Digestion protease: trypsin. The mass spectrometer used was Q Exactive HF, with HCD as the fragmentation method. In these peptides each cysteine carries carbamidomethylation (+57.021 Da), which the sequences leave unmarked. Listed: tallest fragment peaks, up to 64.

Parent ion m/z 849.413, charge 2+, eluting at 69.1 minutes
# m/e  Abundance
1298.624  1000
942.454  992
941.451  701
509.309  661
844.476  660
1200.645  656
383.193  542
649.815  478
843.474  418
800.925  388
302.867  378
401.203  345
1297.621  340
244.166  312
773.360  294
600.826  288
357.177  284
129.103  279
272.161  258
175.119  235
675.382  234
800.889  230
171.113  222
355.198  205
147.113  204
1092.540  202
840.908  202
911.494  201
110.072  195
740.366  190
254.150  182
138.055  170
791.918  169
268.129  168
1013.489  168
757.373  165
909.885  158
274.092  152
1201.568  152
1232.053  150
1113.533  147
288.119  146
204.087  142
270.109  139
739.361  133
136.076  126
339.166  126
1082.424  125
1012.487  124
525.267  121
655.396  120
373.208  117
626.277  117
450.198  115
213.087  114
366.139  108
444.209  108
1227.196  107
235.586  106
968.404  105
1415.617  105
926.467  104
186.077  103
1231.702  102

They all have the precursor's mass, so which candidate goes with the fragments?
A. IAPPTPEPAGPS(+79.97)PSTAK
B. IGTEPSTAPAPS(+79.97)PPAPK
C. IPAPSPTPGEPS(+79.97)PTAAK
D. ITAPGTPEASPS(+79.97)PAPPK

IGTEPSTAPAPS(+79.97)PPAPK (B). The b and y ion matches total 1 for A, 12 for B, 1 for C and 4 for D.

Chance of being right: 0.99
Peak identities: 129.10 -> y(1)-H2O, 147.11 -> y(1), 171.11 -> b(2), 244.17 -> y(2), 254.15 -> b(3)-H2O, 270.11 -> internal GTE-H2O, 272.16 -> b(3), 288.12 -> internal GTE, 357.18 -> internal PSTA, 373.21 -> a(4), 383.19 -> b(4)-H2O, 401.20 -> b(4), 509.31 -> y(5), 525.27 -> internal PSTAPA, 675.38 -> y(7)-H3PO4, 739.36 -> b(8)-H2O, 757.37 -> b(8), 773.36 -> y(7), 843.47 -> y(9)-H3PO4, 941.45 -> y(9), 1012.49 -> y(10), 1113.53 -> y(11), 1297.62 -> y(13)